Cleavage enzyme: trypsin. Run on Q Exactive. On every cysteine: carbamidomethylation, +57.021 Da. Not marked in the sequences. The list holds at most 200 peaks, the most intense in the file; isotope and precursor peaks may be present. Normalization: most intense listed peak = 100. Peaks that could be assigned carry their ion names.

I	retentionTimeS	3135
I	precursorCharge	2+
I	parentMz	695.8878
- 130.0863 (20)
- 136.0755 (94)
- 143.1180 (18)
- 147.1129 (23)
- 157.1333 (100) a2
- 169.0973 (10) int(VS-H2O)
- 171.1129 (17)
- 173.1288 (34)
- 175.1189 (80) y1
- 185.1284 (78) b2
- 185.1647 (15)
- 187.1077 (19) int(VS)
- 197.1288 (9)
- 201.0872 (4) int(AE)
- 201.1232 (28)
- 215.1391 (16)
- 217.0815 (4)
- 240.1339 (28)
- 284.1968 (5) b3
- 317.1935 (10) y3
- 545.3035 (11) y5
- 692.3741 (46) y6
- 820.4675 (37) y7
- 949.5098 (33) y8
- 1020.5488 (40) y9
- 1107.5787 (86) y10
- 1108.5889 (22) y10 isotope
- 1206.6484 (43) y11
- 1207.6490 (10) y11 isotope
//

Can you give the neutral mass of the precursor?
Using (m/z − 1.00728) × 2, the mass is 1389.761 Da.

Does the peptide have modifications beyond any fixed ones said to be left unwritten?
Yes, list deamidation on Q10.

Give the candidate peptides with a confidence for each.
AIVSAEKFVQ[Deamidated]AAR
Reliability: 0.98

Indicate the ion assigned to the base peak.
The peak at m/z 157.1333 belongs to a2, i.e. the first 2 residues (AI), charge 1+, minus CO.

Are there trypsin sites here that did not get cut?
1 (after K7).